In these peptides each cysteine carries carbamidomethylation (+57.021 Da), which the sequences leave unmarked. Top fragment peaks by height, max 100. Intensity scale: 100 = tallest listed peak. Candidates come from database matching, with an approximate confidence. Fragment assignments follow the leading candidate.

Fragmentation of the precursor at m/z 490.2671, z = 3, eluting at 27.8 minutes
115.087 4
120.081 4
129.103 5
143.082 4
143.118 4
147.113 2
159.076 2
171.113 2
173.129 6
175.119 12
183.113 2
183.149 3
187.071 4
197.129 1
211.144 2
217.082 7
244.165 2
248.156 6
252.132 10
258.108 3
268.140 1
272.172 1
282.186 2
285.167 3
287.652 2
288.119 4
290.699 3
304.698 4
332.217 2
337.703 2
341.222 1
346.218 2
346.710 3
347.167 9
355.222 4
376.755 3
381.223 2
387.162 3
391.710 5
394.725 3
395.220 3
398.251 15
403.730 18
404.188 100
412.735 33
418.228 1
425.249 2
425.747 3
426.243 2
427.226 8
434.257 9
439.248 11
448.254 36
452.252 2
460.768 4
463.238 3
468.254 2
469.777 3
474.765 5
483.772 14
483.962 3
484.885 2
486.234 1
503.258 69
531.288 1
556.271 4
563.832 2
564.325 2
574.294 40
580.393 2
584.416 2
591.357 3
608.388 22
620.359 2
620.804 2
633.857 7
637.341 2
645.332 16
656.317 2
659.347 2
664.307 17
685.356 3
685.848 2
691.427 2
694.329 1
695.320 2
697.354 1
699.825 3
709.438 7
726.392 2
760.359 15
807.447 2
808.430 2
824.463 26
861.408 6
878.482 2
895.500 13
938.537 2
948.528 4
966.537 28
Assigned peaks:
m/z 115.087: int(AA-CO)
m/z 143.082: int(AA)
m/z 143.118: int(AV-CO)
m/z 159.076: int(DA-CO)
m/z 171.113: int(AV)
m/z 175.119: y1+
m/z 183.149: int(IP-CO)
m/z 187.071: int(DA)
m/z 211.144: int(IP)
m/z 217.082: int(TD)
m/z 248.156: b4++
m/z 252.132: y5++
m/z 258.108: int(DAA)
m/z 268.140: b2-NH3+
m/z 285.167: b2+
m/z 287.652: y6++
m/z 288.119: int(TDA)
m/z 304.698: b5++
m/z 346.218: b6-H2O++
m/z 346.710: b6-NH3++
m/z 347.167: y3+
m/z 355.222: b6++
m/z 381.223: b3-NH3+
m/z 387.162: y4-NH3+
m/z 398.251: b3+
m/z 403.730: b7-H2O++
m/z 404.188: y4+
m/z 412.735: b7++
m/z 439.248: b8-H2O++
m/z 448.254: b8++
m/z 474.765: b9-H2O++
m/z 483.772: b9++
m/z 486.234: y5-NH3+
m/z 503.258: y5+
m/z 574.294: y6+
m/z 580.393: a5+
m/z 591.357: b5-NH3+
m/z 608.388: b5+
m/z 645.332: y7+
m/z 691.427: b6-H2O+
m/z 709.438: b6+
m/z 760.359: y8+
m/z 824.463: b7+
m/z 861.408: y9+
m/z 878.482: b8-NH3+
m/z 895.500: b8+
m/z 938.537: a9+
m/z 948.528: b9-H2O+
m/z 966.537: b9+
Best candidate: QRIPLTDAAVGGDR
How sure: firm
Monoisotopic mass: 1467.7794 Da; Mass error: +0.1 ppm; Share of listed intensity explained: 79%; Backbone bonds with an ion: 11 of 13; Observed mass: 1467.779 Da

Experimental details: For these spectra the fragmentation method was HCD. No biological sample was used; the peptides were synthesised.